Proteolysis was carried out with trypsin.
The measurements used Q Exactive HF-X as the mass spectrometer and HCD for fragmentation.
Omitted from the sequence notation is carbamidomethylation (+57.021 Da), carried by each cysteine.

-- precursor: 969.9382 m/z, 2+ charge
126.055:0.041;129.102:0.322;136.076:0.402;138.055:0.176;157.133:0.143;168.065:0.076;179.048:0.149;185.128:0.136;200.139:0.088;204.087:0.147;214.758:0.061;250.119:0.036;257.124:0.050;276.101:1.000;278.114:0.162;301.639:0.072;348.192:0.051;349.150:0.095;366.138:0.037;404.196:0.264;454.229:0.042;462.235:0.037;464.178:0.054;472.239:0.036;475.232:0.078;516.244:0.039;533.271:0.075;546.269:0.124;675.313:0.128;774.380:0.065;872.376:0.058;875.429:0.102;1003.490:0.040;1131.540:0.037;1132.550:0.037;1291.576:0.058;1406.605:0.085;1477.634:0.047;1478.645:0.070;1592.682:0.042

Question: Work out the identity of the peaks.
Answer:
| m/z | ion |
|---|---|
| 179.048 | y1 |
| 276.101 | y2 |
| 404.196 | y3 |
| 475.232 | y4 |
| 546.269 | y5 |
| 675.313 | y6 |
| 774.380 | y7 |
| 875.429 | y8 |
| 1003.490 | y9 |
| 1131.540 | y10 |
| 1291.576 | y11 |
| 1406.605 | y12 |
| 1477.634 | y13 |
| 185.128 | b2 |
| 348.192 | b3 |
| 462.235 | b4 |
| 533.271 | b5 |
| 516.244 | b5-NH3 |
| 157.133 | a2 |
| 200.139 | int AK |
| 250.119 | int YN-CO |
| 257.124 | int QQ |
| 278.114 | int YN |
| 349.150 | int YNA |
| 464.178 | int YNAD |
| 136.076 | imm(Y) |
| 1132.550 | y10 isotope |
| 1478.645 | y13 isotope |

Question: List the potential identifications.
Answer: ALYNADCQQTVEAAKPC
Confidence in the match: 99%
Next best: -

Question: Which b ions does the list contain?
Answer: b2, b3, b4 and b5.